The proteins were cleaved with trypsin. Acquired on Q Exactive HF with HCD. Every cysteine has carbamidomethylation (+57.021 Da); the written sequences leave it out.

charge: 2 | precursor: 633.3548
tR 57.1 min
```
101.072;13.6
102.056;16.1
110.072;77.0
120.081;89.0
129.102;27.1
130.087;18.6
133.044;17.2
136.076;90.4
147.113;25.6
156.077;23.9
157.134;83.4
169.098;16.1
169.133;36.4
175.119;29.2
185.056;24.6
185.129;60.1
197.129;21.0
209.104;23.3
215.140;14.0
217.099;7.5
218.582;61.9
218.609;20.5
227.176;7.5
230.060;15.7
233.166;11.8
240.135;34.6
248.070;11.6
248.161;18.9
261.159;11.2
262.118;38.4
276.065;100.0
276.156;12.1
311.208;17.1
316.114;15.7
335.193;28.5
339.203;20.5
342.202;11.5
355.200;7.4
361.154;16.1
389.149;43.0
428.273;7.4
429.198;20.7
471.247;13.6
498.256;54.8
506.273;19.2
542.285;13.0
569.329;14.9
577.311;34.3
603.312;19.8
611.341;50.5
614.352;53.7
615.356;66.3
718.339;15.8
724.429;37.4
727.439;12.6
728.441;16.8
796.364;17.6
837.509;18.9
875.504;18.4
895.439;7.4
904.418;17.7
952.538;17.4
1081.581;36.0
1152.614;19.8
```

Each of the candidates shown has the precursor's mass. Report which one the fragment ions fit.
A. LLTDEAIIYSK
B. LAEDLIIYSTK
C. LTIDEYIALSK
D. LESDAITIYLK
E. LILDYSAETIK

Answer: B, LAEDLIIYSTK. b and y ion matches: 3 for A, 13 for B, 3 for C, 2 for D and 3 for E.

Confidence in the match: 0.99
What each peak is: [(102.056, "imm E"), (129.102, "y1-18"), (130.087, "y1-17"), (136.076, "imm Y"), (147.113, "y1"), (157.134, "a2"), (185.129, "b2"), (248.161, "y2"), (316.114, "internal-AED"), (335.193, "y3"), (342.202, "internal-DLI"), (429.198, "b4"), (471.247, "internal-EDLI"), (498.256, "y4"), (542.285, "b5"), (611.341, "y5"), (724.429, "y6"), (837.509, "y7"), (952.538, "y8"), (1081.581, "y9"), (1152.614, "y10")]